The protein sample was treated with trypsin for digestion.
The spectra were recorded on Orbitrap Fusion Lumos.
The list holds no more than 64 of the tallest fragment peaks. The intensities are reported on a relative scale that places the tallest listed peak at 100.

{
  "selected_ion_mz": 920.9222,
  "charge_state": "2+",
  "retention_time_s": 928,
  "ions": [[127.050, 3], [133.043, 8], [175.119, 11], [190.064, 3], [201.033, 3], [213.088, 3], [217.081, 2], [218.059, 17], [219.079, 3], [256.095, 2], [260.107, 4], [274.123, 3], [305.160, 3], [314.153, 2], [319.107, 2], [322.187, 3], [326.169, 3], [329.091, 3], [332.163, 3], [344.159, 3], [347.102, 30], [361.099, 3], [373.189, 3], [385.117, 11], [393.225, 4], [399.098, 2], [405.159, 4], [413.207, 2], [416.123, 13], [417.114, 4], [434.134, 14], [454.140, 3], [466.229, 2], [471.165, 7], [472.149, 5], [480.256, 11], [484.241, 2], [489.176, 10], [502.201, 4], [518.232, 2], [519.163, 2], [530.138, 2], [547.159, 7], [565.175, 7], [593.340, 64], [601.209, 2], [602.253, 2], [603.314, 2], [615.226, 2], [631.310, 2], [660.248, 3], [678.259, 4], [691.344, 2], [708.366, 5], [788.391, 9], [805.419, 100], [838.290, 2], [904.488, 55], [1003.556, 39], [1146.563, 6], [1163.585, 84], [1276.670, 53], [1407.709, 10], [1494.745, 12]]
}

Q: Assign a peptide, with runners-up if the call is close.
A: C(cam)GESMLC(cam)VVPDISAFR - almost certain, 99%

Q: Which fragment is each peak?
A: 133.043 [a1], 175.119 [y1], 190.064 [a2], 213.088 [PD internal], 217.081 [ES internal], 218.059 [b2], 219.079 [SM internal], 260.107 [C(cam)V internal], 274.123 [LC(cam) internal], 305.160 [y2-NH3], 314.153 [SML-H2O internal], 319.107 [a3], 322.187 [y2], 326.169 [PDI internal], 329.091 [b3-H2O], 332.163 [SML internal], 347.102 [b3], 373.189 [LC(cam)V internal], 393.225 [y3], 405.159 [MLC(cam) internal], 416.123 [b4-H2O], 434.134 [b4], 480.256 [y4], 484.241 [PDISA internal], 547.159 [b5-H2O], 565.175 [b5], 593.340 [y5], 631.310 [PDISAF internal], 660.248 [b6-H2O], 678.259 [b6], 691.344 [y6-NH3], 708.366 [y6], 788.391 [y7-NH3], 805.419 [y7], 838.290 [b7], 904.488 [y8], 1003.556 [y9], 1146.563 [y10-NH3], 1163.585 [y10], 1276.670 [y11], 1407.709 [y12], 1494.745 [y13]